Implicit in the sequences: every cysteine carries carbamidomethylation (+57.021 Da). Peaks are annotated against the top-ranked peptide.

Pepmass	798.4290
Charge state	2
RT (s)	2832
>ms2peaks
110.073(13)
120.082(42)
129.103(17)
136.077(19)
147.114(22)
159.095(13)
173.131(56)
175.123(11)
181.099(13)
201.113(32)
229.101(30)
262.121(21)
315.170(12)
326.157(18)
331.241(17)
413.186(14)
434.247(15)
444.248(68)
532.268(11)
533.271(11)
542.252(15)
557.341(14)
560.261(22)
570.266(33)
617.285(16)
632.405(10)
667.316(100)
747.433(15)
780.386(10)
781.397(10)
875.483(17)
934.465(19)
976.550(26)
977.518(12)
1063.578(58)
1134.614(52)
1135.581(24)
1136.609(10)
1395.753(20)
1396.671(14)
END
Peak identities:
- 147.114: y1
- 331.241: y3
- 632.405: y6
- 747.433: y7
- 976.550: y9
- 1063.578: y10
- 1134.614: y11
- 315.170: b4
- 129.103: y1-H2O
- 173.131: a2
- 262.121: int. GGF
- 120.082: imm. F
Suggested sequence: SLGGFASTQDTTVALK
Confidence: 0.99
Runners-up: nothing close
Modified residues: none
Molecular formula: C69H114N18O25
Intensity explained: 37%
Cleavages seen: 8 of 15
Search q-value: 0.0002
Source protein: CD109 antigen (CD109, Q6YHK3)
Position in protein: 1174-1189
Observed mass: 1594.843 Da
Order not shown by the fragments: S1-G4, T8-Q9, T11-V13, A14-L15

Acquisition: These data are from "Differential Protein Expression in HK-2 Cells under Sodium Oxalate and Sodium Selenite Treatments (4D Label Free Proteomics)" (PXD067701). The material is from Homo sapiens. Sample conditions: strain: HK-2; material: cells. The enzyme used for digestion was trypsin. Data were collected with HCD fragmentation on Q Exactive.